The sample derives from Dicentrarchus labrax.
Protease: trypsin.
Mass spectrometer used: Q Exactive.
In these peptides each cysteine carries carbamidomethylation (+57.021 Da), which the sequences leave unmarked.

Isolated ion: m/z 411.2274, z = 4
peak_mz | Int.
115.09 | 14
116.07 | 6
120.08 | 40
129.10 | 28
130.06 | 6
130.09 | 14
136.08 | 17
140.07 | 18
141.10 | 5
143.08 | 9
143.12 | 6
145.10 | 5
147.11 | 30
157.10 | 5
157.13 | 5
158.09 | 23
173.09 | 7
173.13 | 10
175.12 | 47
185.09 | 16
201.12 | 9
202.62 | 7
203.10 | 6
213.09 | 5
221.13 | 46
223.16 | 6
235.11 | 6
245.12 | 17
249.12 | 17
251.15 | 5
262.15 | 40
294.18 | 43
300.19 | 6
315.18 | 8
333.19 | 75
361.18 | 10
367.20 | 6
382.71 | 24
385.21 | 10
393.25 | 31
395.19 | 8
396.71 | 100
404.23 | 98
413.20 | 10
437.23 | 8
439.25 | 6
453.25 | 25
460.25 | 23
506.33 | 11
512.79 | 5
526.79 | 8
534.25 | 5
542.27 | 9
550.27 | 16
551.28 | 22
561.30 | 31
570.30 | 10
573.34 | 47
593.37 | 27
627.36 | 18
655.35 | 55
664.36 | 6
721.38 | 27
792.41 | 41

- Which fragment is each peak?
  175.12 → y1 +R
262.15 → y2 +S
333.19 → y3 +A
404.23 → y4 +A
202.62 → y4++
542.27 → b5
655.35 → b6 +I
792.41 → b7 +H
396.71 → b7++
453.25 → b8++ +I
526.79 → b9++ +F
570.30 → b10++ +S
158.09 → y1-NH3
245.12 → y2-NH3
315.18 → y3-H2O
561.30 → b10-H2O++
627.36 → a6
115.09 → AA-CO internal
143.08 → AA internal
223.16 → IH-CO internal
235.11 → FS internal
251.15 → IH internal
120.08 → F immonium

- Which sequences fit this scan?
  - AREQGIHIFSVAASR, probability 99%

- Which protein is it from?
  Collagen alpha-2(VI) chain (LOC127365708, A0A8C4HKA0), residues 193 to 207.